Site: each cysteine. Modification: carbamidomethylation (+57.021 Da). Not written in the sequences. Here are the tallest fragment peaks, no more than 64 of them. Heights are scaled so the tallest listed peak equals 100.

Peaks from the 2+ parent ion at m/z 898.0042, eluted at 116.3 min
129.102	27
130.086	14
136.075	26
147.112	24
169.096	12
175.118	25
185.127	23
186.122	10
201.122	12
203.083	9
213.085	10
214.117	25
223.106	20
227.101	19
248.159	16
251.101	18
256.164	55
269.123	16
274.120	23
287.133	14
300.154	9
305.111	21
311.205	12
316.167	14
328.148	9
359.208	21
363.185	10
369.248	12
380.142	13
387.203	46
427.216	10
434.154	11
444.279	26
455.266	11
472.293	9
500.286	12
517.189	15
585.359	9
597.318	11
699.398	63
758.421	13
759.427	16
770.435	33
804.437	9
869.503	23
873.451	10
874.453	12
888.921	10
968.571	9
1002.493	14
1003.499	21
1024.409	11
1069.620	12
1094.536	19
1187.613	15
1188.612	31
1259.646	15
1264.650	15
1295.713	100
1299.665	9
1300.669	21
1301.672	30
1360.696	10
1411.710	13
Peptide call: LAAMLPETVVAPSAPSLK [0.99]
Elemental formula: C81H139N19O24S; Calculated monoisotopic mass: 1793.9961 Da; Precursor error: -1.3 ppm; Bond coverage: 11 of 17; Protein: Cleavage stimulation factor subunit 3 (CSTF3, A0A671VH62); Protein's organism: Sparus aurata; Observed mass: 1793.994 Da; Order not fixed by the main ion series: L1-A2, P6-E7, P12-A14, P15-L17
Marked peaks: y(1) 147.112, y(4) 444.279, y(7) 699.398, y(8) 770.435, y(9) 869.503, y(10) 968.571, y(11) 1069.620, y(13) 1295.713, b(2) 185.127, b(3) 256.164, b(4) 387.203, b(5) 500.286, y(1)-H2O 129.102, y(1)-NH3 130.086, a(4) 359.208, a(5) 472.293, internal AAM 274.120, internal AML 316.167, internal PET 328.148, internal PETV 427.216, internal PETVVA 597.318

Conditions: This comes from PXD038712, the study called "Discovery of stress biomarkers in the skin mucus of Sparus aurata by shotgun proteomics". The sample material stems from Sparus aurata. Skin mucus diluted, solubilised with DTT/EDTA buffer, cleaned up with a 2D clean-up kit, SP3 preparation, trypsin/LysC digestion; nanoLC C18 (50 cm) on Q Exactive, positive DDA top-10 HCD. The sample: material: skin mucus; treatment: hypoxia. Enzymatic digestion was performed using trypsin. Data were collected on Q Exactive.